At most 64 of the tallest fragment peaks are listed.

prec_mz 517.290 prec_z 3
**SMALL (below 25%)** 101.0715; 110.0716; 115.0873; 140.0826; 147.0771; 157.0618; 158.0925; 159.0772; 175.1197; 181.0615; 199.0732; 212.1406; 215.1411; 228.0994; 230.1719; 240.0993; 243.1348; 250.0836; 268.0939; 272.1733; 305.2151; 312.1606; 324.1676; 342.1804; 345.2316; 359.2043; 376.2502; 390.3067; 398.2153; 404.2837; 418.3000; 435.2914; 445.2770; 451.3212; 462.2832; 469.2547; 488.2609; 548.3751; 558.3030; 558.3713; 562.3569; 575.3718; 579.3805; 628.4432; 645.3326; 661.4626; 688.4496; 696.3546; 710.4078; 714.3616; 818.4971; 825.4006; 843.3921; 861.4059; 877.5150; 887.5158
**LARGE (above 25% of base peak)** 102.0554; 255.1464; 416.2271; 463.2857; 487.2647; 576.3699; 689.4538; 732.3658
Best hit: [TMTpro]-ASLLESSAAGSPR
Probability correct: 99%
Not ruled out: none
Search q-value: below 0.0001
Protein match: A-kinase anchor protein 5 (Akap5, D3YVF0)
Residues: 241-253
Measured neutral mass: 1548.848 Da
Order not shown by the fragments: none
Ions assigned: 102.0554 -> immonium E, 158.0925 -> y1-17, 159.0772 -> SA internal, 175.1197 -> y1, 215.1411 -> LE-28 internal, 243.1348 -> LE internal, 255.1464 -> y2-17, 272.1733 -> y2, 305.2151 -> tag ion, 342.1804 -> y3-17, 359.2043 -> y3, 376.2502 -> b1, 398.2153 -> y4-18, 416.2271 -> y4, 435.2914 -> a2, 445.2770 -> b2-18, 463.2857 -> b2, 469.2547 -> y5-18, 487.2647 -> y5, 548.3751 -> a3, 558.3030 -> y6, 576.3699 -> b3, 645.3326 -> y7, 661.4626 -> a4, 689.4538 -> b4, 714.3616 -> y8-18, 732.3658 -> y8, 818.4971 -> b5, 843.3921 -> y9-18, 861.4059 -> y9, 887.5158 -> b6-18

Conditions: Organism of origin: Mus musculus. Experimental condition: material: medial prefrontal cortex. The protease here was trypsin. The experiment used Orbitrap Fusion Lumos as its mass spectrometer.